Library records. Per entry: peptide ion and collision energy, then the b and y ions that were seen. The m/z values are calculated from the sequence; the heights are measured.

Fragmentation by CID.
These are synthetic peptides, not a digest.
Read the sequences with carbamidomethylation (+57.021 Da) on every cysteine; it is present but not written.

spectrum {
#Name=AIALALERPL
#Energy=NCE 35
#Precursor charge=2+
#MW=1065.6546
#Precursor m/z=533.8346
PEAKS
[185.128, 5] <b2>
[229.155, 47] <y2>
[256.166, 11] <b3>
[369.250, 11] <b4>
[385.256, 22] <y3>
[406.255, 3] <y7^2>
[419.761, 11] <b8^2>
[440.287, 25] <b5>
[441.774, 13] <y8^2>
[468.287, 5] <b9^2>
[498.316, 3] <y9^2>
[514.298, 33] <y4>
[553.371, 20] <b6>
[627.382, 39] <y5>
[682.413, 16] <b7>
[698.420, 36] <y6>
[811.504, 9] <y7>
[838.515, 100] <b8>
[882.541, 12] <y8>
}

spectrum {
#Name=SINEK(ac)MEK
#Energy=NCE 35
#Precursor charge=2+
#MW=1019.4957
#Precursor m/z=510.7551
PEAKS
[147.113, 2] <y1>
[201.123, 18] <b2>
[276.155, 3] <y2>
[315.166, 3] <b3>
[373.181, 1] <b6^2>
[407.196, 6] <y3>
[410.697, 20] <y6^2>
[437.702, 2] <b7^2>
[444.209, 4] <b4>
[467.239, 4] <y7^2>
[577.301, 8] <y4>
[614.314, 3] <b5>
[706.344, 9] <y5>
[745.355, 5] <b6>
[820.387, 100] <y6>
[874.398, 10] <b7>
}

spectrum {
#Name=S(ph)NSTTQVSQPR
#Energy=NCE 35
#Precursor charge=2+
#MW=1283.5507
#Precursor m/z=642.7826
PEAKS
[272.172, 100] <y2>
[282.049, 4] <b2>
[369.081, 5] <b3>
[400.230, 29] <y3>
[408.222, 1] <y7^2>
[470.128, 3] <b4>
[487.262, 74] <y4>
[559.283, 3] <y10^2>
[571.176, 7] <b5>
[586.331, 39] <y5>
[699.234, 4] <b6>
[714.389, 16] <y6>
[798.303, 21] <b7>
[815.437, 15] <y7>
[885.335, 5] <b8>
[916.485, 19] <y8>
[1003.517, 6] <y9>
[1013.394, 33] <b9>
[1110.446, 2] <b10>
}

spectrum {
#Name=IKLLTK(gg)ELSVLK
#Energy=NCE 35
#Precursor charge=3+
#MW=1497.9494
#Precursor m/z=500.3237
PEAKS
[147.113, 6] <y1>
[180.136, 2] <y3^2>
[223.652, 1] <y4^2>
[234.681, 3] <b4^2>
[242.186, 33] <b2>
[260.197, 15] <y2>
[280.194, 5] <y5^2>
[285.205, 3] <b5^2>
[355.270, 20] <b3>
[359.265, 17] <y3>
[406.274, 24] <b6^2>
[446.297, 85] <y4>
[465.785, 82] <y7^2>
[468.354, 35] <b4>
[470.795, 57] <b7^2>
[516.308, 100] <y8^2>
[527.337, 56] <b8^2>
[559.381, 71] <y5>
[569.402, 31] <b5>
[570.853, 20] <b9^2>
[572.850, 65] <y9^2>
[620.387, 48] <b10^2>
[629.392, 99] <y10^2>
[676.929, 23] <b11^2>
[688.424, 60] <y6>
[693.440, 58] <y11^2>
[811.540, 4] <b6>
[930.562, 1] <y7>
[940.583, 4] <b7>
[1031.609, 2] <y8>
}

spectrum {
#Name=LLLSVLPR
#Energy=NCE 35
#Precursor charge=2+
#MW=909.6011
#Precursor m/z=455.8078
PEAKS
[227.175, 47] <b2>
[272.172, 14] <y2>
[340.259, 17] <b3>
[342.724, 13] <y6^2>
[385.256, 38] <y3>
[399.266, 2] <y7^2>
[427.292, 9] <b4>
[484.324, 17] <y4>
[526.360, 16] <b5>
[571.356, 45] <y5>
[639.444, 8] <b6>
[684.440, 100] <y6>
[797.524, 2] <y7>
}

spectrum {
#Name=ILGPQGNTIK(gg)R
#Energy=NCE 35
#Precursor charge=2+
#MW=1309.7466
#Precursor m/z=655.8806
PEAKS
[227.175, 1] <b2>
[284.197, 1] <b3>
[417.257, 7] <y2>
[465.759, 1] <y7^2>
[509.308, 2] <b5>
[514.286, 36] <y8^2>
[530.341, 4] <y3>
[542.797, 100] <y9^2>
[599.339, 20] <y10^2>
[631.389, 6] <y4>
[745.432, 5] <y5>
[802.453, 18] <y6>
[894.504, 1] <b9>
[930.512, 3] <y7>
[1027.564, 3] <y8>
[1084.586, 11] <y9>
[1136.642, 3] <b10>
}

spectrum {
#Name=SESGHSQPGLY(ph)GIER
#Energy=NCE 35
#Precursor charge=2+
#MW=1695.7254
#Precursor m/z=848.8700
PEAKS
[304.162, 1] <y2>
[405.672, 1] <b8^2>
[474.267, 4] <y4>
[498.194, 10] <b5>
[585.226, 8] <b6>
[668.806, 4] <y11^2>
[697.293, 7] <b13^2>
[713.285, 42] <b7>
[717.297, 7] <y5>
[740.833, 15] <y13^2>
[805.354, 5] <y14^2>
[810.338, 5] <b8>
[830.381, 8] <y6>
[887.402, 8] <y7>
[980.443, 4] <b10>
[984.455, 100] <y8>
[1199.546, 18] <y10>
[1223.473, 3] <b11>
[1393.626, 1] <y12>
[1522.621, 3] <b14>
}

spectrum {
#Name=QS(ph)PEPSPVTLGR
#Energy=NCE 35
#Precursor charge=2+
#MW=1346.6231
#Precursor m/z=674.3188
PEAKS
[232.140, 13] <y2>
[296.064, 8] <b2>
[345.224, 14] <y3>
[365.216, 2] <y7^2>
[393.117, 2] <b3>
[413.743, 5] <y8^2>
[446.272, 45] <y4>
[478.264, 2] <y9^2>
[522.160, 10] <b4>
[526.790, 15] <y10^2>
[545.341, 4] <y5>
[610.290, 10] <y11^2>
[642.393, 69] <y6>
[706.244, 2] <b6>
[729.425, 7] <y7>
[803.297, 3] <b7>
[826.478, 100] <y8>
[902.366, 4] <b8>
[955.521, 3] <y9>
[1003.413, 1] <b9>
[1052.573, 20] <y10>
[1116.497, 1] <b10>
[1173.519, 2] <b11>
[1219.572, 2] <y11>
}

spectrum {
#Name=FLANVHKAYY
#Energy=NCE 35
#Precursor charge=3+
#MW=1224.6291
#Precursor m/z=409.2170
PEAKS
[182.081, 2] <y1>
[261.160, 8] <b2>
[390.706, 2] <y6^2>
[447.727, 2] <y7^2>
[483.246, 100] <y8^2>
[522.785, 2] <b9^2>
[539.788, 25] <y9^2>
[681.336, 2] <y5>
}

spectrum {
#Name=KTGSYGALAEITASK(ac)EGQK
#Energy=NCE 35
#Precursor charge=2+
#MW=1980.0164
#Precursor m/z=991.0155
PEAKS
[332.193, 8] <y3>
[374.203, 5] <b4>
[461.235, 9] <y4>
[489.748, 4] <b10^2>
[502.275, 11] <y9^2>
[537.267, 9] <b5>
[546.290, 4] <b11^2>
[566.796, 2] <y10^2>
[594.288, 9] <b6>
[596.814, 2] <b12^2>
[602.314, 7] <y11^2>
[631.341, 13] <y5>
[632.333, 11] <b13^2>
[665.325, 14] <b7>
[694.375, 2] <y13^2>
[718.373, 46] <y6>
[722.886, 5] <y14^2>
[760.901, 16] <b15^2>
[778.409, 40] <b8>
[789.410, 39] <y7>
[804.417, 6] <y15^2>
[825.423, 13] <b16^2>
[847.933, 5] <y16^2>
[849.446, 29] <b9>
[853.933, 10] <b17^2>
[876.444, 10] <y17^2>
[890.458, 81] <y8>
[917.963, 14] <b18^2>
[926.968, 85] <y18^2>
[978.489, 34] <b10>
[1003.542, 39] <y9>
[1091.573, 52] <b11>
[1132.584, 80] <y10>
[1192.621, 18] <b12>
[1203.622, 100] <y11>
[1263.658, 36] <b13>
[1316.706, 49] <y12>
[1350.690, 21] <b14>
[1387.743, 12] <y13>
[1444.764, 32] <y14>
[1520.796, 11] <b15>
[1607.828, 13] <y15>
[1649.838, 18] <b16>
[1694.859, 6] <y16>
[1706.859, 9] <b17>
[1751.881, 2] <y17>
[1834.918, 5] <b18>
[1852.929, 10] <y18>
}

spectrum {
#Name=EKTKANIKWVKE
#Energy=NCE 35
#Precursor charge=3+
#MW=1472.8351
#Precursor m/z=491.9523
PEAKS
[148.060, 20] <y1>
[258.145, 7] <b2>
[276.155, 16] <y2>
[281.155, 1] <y4^2>
[336.687, 3] <b6^2>
[345.203, 9] <y5^2>
[359.193, 3] <b3>
[375.224, 13] <y3>
[393.229, 1] <b7^2>
[401.745, 6] <y6^2>
[457.277, 11] <b8^2>
[458.766, 7] <y7^2>
[494.285, 4] <y8^2>
[550.317, 3] <b9^2>
[558.325, 19] <b5>
[561.303, 40] <y4>
[599.851, 46] <b10^2>
[608.856, 60] <y10^2>
[663.898, 100] <b11^2>
[672.367, 6] <b6>
[689.398, 14] <y5>
[785.452, 3] <b7>
[802.482, 3] <y6>
[987.562, 1] <y8>
}

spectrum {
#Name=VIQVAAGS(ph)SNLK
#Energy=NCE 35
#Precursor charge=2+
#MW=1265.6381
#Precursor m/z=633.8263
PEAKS
[213.160, 15] <b2>
[260.197, 11] <y2>
[341.218, 51] <b3>
[343.149, 10] <y6^2>
[374.240, 18] <y3>
[414.187, 12] <y8^2>
[440.287, 38] <b4>
[461.272, 68] <y4>
[511.324, 65] <b5>
[527.750, 44] <y10^2>
[582.361, 100] <b6>
[639.382, 3] <b7>
[685.292, 100] <y6>
[756.329, 71] <y7>
[806.381, 2] <b8>
[827.366, 87] <y8>
[893.413, 2] <b9>
[926.434, 37] <y9>
[1007.456, 2] <b10>
[1054.493, 5] <y10>
[1120.540, 21] <b11>
}

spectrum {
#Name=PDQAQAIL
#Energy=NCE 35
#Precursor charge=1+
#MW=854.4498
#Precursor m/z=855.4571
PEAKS
[341.146, 10] <b3>
[412.183, 9] <b4>
[444.282, 2] <y4>
[540.241, 22] <b5>
[611.278, 46] <b6>
[643.377, 2] <y6>
[724.362, 100] <b7>
}